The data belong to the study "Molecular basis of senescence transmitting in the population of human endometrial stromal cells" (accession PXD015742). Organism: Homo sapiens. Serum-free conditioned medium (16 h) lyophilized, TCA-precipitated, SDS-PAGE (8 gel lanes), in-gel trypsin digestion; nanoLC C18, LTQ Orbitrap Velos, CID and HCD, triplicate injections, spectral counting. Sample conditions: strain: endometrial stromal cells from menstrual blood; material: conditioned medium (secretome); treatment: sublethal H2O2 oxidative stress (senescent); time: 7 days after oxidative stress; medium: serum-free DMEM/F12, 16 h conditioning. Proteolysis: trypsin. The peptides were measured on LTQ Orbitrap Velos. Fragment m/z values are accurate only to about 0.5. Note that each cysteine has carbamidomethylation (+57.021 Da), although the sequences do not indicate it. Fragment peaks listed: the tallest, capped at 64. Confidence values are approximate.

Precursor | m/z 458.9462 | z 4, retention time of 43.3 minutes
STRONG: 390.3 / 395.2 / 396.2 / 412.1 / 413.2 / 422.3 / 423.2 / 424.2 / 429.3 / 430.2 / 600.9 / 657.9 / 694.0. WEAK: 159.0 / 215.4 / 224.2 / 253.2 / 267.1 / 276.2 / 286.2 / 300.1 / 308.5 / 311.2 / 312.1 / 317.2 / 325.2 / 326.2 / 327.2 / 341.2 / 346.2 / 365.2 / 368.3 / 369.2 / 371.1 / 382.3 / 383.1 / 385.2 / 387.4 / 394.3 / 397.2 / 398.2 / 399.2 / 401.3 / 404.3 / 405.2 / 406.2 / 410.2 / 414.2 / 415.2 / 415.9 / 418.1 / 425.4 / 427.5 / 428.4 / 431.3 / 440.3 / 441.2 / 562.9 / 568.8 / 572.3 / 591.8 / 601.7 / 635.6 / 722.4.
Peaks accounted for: {"y6": 722.4, "b4": 430.2, "y2-18": 286.2, "b4-18": 412.1, "b4-17": 413.2, "a2": 159.0}
Leading candidate: VSQDRDSEGHSEDSER
Confidence in the match: 90%
Modified residues: none; Precursor mass error: -0.6 ppm; Intensity explained: 11%; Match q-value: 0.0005; Species: Homo sapiens; Observed mass: 1831.756 Da; Order not fixed by the main ion series: V1-D4, R5-H10, S11-R16